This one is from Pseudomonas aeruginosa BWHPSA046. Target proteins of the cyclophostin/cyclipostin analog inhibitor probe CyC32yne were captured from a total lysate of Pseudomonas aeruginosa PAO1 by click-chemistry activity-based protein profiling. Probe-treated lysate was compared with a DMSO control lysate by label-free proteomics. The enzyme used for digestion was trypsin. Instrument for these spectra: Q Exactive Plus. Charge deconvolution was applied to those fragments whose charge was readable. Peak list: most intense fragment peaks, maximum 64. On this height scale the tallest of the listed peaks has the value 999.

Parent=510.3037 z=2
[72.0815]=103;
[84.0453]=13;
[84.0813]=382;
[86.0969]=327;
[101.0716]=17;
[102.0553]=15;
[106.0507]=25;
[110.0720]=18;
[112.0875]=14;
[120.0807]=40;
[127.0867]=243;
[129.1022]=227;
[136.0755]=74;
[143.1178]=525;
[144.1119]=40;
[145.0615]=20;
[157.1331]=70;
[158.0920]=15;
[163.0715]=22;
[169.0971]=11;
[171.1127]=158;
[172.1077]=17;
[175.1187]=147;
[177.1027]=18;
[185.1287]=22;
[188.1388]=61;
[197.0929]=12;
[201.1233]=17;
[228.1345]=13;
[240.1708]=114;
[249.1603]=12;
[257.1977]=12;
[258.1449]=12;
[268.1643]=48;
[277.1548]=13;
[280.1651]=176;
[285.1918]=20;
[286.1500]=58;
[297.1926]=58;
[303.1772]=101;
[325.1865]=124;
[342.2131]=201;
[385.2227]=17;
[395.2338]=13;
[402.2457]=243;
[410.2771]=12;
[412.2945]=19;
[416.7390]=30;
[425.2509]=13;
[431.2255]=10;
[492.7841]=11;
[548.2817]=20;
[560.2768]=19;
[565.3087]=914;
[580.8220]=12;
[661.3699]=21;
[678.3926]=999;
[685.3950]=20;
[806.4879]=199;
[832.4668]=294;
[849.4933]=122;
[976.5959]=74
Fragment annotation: 72.0815 imm(V), 84.0453 imm(Q-NH3), 86.0969 imm(L/I), 101.0716 imm(Q), 112.0875 imm(R-NH3), 136.0755 imm(Y), 143.1178 a2, 158.0920 y1-NH3, 171.1127 b2, 175.1187 y1, 228.1345 VQ internal, 249.1603 LY-CO internal, 257.1977 LK(+43.01)-CO internal, 277.1548 LY internal, 285.1918 LK(+43.01) internal, 286.1500 y2-NH3, 303.1772 y2, 325.1865 b3-NH3, 342.2131 b3, 385.2227 y3-NH3, 402.2457 y3, 416.7390 y6-NH3^2, 425.2509 y6^2, 548.2817 y4-NH3, 565.3087 y4, 661.3699 y5-NH3, 678.3926 y5, 832.4668 y6-NH3, 849.4933 y6
Interpretation: GLK(+43.01)LYVQR [90%]
PTMs: carbamylation on K3
Formula: C46H78N14O12
Mass error: +0.5 ppm
Explained intensity: 69%
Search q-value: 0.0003
Protein: Chaperone protein HtpG (htpG, Q9I3C5)
Measured neutral mass: 1018.593 Da